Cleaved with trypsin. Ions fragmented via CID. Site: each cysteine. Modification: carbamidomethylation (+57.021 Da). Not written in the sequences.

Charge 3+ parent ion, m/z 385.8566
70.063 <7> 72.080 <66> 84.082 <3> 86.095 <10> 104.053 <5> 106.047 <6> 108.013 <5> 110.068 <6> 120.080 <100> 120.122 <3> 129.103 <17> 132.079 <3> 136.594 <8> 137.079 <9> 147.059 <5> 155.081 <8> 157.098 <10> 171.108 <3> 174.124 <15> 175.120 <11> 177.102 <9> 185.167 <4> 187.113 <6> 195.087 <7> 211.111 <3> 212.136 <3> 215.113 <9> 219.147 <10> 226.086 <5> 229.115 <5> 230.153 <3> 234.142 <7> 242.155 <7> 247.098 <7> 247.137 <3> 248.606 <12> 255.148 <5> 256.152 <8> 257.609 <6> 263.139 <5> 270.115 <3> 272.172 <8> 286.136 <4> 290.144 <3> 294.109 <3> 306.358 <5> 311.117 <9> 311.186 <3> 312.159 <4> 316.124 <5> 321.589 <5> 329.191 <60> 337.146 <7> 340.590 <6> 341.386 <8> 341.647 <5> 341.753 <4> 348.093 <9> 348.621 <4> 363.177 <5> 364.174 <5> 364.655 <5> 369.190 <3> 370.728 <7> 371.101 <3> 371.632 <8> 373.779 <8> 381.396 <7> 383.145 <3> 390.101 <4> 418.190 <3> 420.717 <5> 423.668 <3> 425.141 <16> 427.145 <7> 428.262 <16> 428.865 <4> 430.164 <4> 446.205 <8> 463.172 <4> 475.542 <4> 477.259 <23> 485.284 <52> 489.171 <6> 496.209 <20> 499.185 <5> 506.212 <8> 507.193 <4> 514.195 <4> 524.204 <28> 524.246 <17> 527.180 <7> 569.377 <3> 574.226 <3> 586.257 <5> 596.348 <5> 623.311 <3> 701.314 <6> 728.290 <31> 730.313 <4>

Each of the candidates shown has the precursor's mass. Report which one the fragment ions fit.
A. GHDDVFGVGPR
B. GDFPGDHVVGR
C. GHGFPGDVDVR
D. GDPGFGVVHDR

Answer A: GHDDVFGVGPR. Matched b and y ions stand at 10 for A, 1 for B, 2 for C and 2 for D.

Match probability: 99%
Matched peaks:
* 70.063 = immonium P
* 72.080 = immonium V
* 120.080 = immonium F
* 129.103 = int GV-CO
* 155.081 = int GP
* 157.098 = int GV
* 175.120 = y1+
* 195.087 = b2+
* 255.148 = y2-NH3+
* 272.172 = y2+
* 329.191 = y3+
* 364.655 = b7++
* 425.141 = b4+
* 428.262 = y4+
* 485.284 = y5+
* 524.204 = b5+
* 728.290 = b7+